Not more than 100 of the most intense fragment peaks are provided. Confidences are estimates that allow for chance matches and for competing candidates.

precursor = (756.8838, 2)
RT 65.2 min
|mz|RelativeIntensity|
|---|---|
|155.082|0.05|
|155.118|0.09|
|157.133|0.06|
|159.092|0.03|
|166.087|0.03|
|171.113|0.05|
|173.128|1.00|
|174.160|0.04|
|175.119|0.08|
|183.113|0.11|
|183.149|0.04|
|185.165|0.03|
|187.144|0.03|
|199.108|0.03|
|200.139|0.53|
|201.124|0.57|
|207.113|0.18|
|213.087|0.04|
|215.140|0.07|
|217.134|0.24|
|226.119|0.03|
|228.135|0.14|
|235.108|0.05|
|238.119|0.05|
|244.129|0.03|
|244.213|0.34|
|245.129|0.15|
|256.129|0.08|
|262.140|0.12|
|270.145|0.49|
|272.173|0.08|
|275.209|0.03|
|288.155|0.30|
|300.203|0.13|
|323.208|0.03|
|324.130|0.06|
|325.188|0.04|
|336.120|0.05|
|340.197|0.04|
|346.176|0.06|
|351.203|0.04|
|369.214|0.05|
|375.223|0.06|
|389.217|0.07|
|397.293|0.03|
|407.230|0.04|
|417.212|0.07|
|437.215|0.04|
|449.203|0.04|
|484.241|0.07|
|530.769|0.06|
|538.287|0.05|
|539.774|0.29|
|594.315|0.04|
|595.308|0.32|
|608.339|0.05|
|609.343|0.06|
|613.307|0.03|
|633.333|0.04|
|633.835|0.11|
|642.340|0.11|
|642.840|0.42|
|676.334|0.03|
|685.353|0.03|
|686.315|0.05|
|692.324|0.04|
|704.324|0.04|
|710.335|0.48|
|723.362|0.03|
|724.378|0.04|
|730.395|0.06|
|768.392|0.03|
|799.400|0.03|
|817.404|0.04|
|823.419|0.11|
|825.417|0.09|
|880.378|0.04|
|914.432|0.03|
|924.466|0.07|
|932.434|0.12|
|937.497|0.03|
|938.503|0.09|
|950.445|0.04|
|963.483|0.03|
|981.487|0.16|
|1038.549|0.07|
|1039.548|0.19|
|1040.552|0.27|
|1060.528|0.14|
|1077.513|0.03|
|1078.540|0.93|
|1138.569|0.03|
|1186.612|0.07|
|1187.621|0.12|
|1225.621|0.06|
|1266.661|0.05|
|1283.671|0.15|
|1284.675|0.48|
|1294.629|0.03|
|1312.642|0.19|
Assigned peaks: 262.140: y2, 375.223: y3, 538.287: y4, 595.308: y5, 710.335: y6, 823.419: y7, 924.466: y8, 981.487: y9, 1078.540: y10, 539.774: y10^2, 613.307: y11^2, 1312.642: y12, 201.124: b2, 288.155: b3, 244.129: y2-18, 692.324: y6-18, 963.483: y9-18, 1060.528: y10-18, 530.769: y10-18^2, 1294.629: y12-18, 183.113: b2-18, 270.145: b3-18, 417.212: b4-18, 173.128: a2, 155.082: int PG, 187.144: int TI-28, 207.113: int SF-28, 215.140: int TI, 217.134: int FP-28, 235.108: int SF, 238.119: int PGT-18, 245.129: int FP, 256.129: int PGT, 336.120: int N(deam)GY, 369.214: int PGTI, 449.203: int IN(deam)GY, 484.241: int PGTIN(deam)
Ranking:
1. TVSFPGTIN(deam)GYIDK - near certain, 99%
PTMs: deamidation on N9
Calculated mass: 1511.7508 Da
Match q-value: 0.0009
Protein: Uncharacterized protein (EHI_164800, C4M1X3)
Protein positions: 177-190
Order not fixed by the main ion series: T1-V2, D13-K14

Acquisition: Organism of origin: Entamoeba histolytica HM-1:IMSS. Recorded for this sample: strain: HM-1:IMSS; material: trophozoites; genotype: HA-EhRacM overexpression; treatment: DSP crosslinking; medium: BIS medium; extract: anti-HA co-immunoprecipitation eluate. Digest: trypsin. The mass spectrometer was Orbitrap Fusion Lumos.